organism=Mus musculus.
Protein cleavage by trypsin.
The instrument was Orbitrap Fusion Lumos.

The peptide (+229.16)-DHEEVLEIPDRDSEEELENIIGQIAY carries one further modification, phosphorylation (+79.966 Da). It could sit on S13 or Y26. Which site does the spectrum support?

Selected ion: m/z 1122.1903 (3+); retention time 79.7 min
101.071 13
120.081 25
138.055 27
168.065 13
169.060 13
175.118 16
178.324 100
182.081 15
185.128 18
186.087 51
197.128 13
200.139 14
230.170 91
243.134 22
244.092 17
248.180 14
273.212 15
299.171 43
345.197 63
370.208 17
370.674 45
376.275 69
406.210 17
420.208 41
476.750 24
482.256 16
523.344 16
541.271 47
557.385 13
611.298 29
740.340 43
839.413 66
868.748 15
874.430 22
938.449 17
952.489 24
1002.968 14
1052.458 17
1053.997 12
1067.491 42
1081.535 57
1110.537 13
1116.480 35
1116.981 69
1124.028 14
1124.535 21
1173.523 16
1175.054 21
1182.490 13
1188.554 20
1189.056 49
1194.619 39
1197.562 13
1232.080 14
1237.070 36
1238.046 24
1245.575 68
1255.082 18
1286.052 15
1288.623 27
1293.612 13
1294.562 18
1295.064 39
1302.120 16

So it is S13: (+229.16)-DHEEVLEIPDRDS(+79.97)EEELENIIGQIAY. S13, not Y26, is consistent with y1 at 182.081, b16++ at 1116.480 and b19++ at 1294.562.

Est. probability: 0.99
Fragment annotation: 101.071: immonium Q, 182.081: y1, 185.128: internal IA, 186.087: internal GQ, 230.170: tag ion, 243.134: internal LE, 244.092: internal EN, 299.171: internal IGQ, 345.197: b1, 370.208: internal GQIA, 370.674: b4++, 420.208: b5++, 476.750: b6++, 482.256: b2, 541.271: b7++, 611.298: b3, 740.340: b4, 839.413: b5, 938.449: b14-H3PO4++, 952.489: b6, 1002.968: b15-H3PO4++, 1067.491: b16-H3PO4++, 1081.535: b7, 1116.480: b16++, 1116.981: b16++ isotope, 1124.028: b17-H3PO4++, 1124.535: b17-H3PO4++ isotope, 1188.554: b18-H3PO4++, 1189.056: b18-H3PO4++ isotope, 1194.619: b8, 1245.575: b19-H3PO4++, 1255.082: y21-NH3++, 1286.052: b19-NH3++, 1294.562: b19++, 1295.064: b19++ isotope, 1302.120: b20-H3PO4++